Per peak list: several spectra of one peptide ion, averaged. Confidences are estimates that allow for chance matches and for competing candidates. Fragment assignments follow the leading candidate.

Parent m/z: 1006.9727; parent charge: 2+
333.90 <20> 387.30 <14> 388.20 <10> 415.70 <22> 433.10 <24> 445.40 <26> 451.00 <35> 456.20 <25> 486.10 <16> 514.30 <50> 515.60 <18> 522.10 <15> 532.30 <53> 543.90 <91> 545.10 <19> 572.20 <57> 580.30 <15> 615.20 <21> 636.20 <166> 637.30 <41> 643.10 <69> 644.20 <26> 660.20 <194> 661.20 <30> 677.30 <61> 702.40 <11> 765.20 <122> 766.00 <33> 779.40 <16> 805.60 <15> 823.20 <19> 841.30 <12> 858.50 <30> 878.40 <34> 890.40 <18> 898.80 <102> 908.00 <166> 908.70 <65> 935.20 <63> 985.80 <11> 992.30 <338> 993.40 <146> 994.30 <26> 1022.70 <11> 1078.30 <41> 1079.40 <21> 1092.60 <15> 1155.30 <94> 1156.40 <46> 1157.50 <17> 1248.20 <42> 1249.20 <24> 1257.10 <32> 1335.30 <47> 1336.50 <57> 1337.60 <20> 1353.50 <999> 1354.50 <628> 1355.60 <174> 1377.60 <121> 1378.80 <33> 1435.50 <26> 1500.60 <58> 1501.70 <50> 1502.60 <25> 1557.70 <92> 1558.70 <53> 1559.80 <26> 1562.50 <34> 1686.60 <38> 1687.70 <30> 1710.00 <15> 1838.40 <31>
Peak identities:
- y13, 1353.50
- y13 M+1, 1354.50
- y10, 992.30
- b6, 660.20
- y17^2, 908.00
- y6, 636.20
- y10 M+1, 993.40
- y7, 765.20
- b13, 1377.60
- y17-H2O^2, 898.80
- y11, 1155.30
- y15, 1557.70
- b6-NH3, 643.10
- y9, 935.20
- y13^2, 677.30
- y14, 1500.60
- y13-NH3, 1336.50
- y15 M+1, 1558.70
- y14 M+1, 1501.70
- y11 M+1, 1156.40
- b10, 1078.30
- y6 M+1, 637.30
- y16, 1686.60
- y3, 451.00
- y8, 878.40
- b16, 1562.50
- b6 M+1, 661.20
- y16 M+1, 1687.70
- b6-NH3 M+1, 644.20
- b4, 456.20
- y3-H2O, 433.10
- b10 M+1, 1079.40
- y13-NH3 M+1, 1337.60
- y4, 522.10
- b8-NH3, 841.30
Best match: VVQEGFPTYGGLEGGAM[Oxidation]ER
Assignment confidence: very high
Formula: C87H133N23O30S
Matched intensity: 77%
Residues whose order the peaks leave open: P7-T8, M17-R19

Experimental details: The sample analysed here came from Escherichia coli. Fragmentation | CID. Fragment masses are of low resolution, good to about 0.5 m/z.